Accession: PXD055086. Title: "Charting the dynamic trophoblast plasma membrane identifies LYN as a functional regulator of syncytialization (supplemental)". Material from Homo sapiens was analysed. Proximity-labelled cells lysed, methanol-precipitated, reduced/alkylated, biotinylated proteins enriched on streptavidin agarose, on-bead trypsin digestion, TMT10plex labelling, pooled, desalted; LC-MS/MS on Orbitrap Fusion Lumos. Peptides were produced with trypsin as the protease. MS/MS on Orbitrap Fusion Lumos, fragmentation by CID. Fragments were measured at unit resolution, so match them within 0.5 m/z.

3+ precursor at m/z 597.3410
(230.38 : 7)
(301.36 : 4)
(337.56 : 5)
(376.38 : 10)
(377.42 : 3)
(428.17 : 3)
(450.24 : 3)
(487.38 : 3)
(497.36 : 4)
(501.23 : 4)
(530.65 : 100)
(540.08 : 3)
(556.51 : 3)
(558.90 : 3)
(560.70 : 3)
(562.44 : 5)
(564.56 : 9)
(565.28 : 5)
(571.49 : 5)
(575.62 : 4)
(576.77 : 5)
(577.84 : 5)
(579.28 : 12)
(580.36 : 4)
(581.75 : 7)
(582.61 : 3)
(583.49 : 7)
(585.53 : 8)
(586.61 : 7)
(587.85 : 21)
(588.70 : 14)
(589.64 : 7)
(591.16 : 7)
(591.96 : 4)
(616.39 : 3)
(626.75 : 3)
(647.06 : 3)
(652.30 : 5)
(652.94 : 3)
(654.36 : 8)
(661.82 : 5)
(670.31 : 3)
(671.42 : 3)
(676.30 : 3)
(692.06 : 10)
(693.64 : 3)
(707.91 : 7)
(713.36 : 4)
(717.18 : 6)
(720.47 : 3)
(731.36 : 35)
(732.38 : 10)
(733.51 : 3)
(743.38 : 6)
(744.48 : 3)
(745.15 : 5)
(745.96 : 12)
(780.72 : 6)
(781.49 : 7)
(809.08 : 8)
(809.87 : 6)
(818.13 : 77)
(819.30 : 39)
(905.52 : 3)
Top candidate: (tmt)-AWEDYYK(tmt)K(tmt) [98%]
PTMs: a TMT 6/10/11-plex tag on the N-terminus, a TMT 6/10/11-plex tag on K7 and a TMT 6/10/11-plex tag on K8
Chemical formula: C77[13C]12H131N14[15N]3O21
Monoisotopic mass: 1789.0019 Da
Intensity explained: 34%
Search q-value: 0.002
Protein match: Far upstream element-binding protein 3 (FUBP3, Q96I24)
Protein positions: 519-526
Protein's organism: Homo sapiens
Observed mass: 1789.001 Da
Residues the ladder does not order: Y5-K7
What each peak is:
(230.38 : 7) ?
(301.36 : 4) b1
(337.56 : 5) ?
(376.38 : 10) y1
(377.42 : 3) y1+i
(428.17 : 3) ?
(450.24 : 3) ?
(487.38 : 3) b2
(497.36 : 4) ?
(501.23 : 4) ?
(530.65 : 100) y4²⁺
(540.08 : 3) ?
(556.51 : 3) ?
(558.90 : 3) ?
(560.70 : 3) ?
(562.44 : 5) ?
(564.56 : 9) ?
(565.28 : 5) ?
(571.49 : 5) ?
(575.62 : 4) ?
(576.77 : 5) ?
(577.84 : 5) ?
(579.28 : 12) y5-H2O²⁺ or y5-NH3²⁺
(580.36 : 4) ?
(581.75 : 7) ?
(582.61 : 3) ?
(583.49 : 7) ?
(585.53 : 8) ?
(586.61 : 7) ?
(587.85 : 21) y5²⁺
(588.70 : 14) ?
(589.64 : 7) ?
(591.16 : 7) ?
(591.96 : 4) ?
(616.39 : 3) b3
(626.75 : 3) ?
(647.06 : 3) ?
(652.30 : 5) ?
(652.94 : 3) ?
(654.36 : 8) ?
(661.82 : 5) ?
(670.31 : 3) ?
(671.42 : 3) ?
(676.30 : 3) ?
(692.06 : 10) ?
(693.64 : 3) ?
(707.91 : 7) ?
(713.36 : 4) ?
(717.18 : 6) ?
(720.47 : 3) ?
(731.36 : 35) b4
(732.38 : 10) b4+i
(733.51 : 3) ?
(743.38 : 6) ?
(744.48 : 3) ?
(745.15 : 5) ?
(745.96 : 12) ?
(780.72 : 6) ?
(781.49 : 7) ?
(809.08 : 8) ?
(809.87 : 6) ?
(818.13 : 77) ?
(819.30 : 39) ?
(905.52 : 3) ?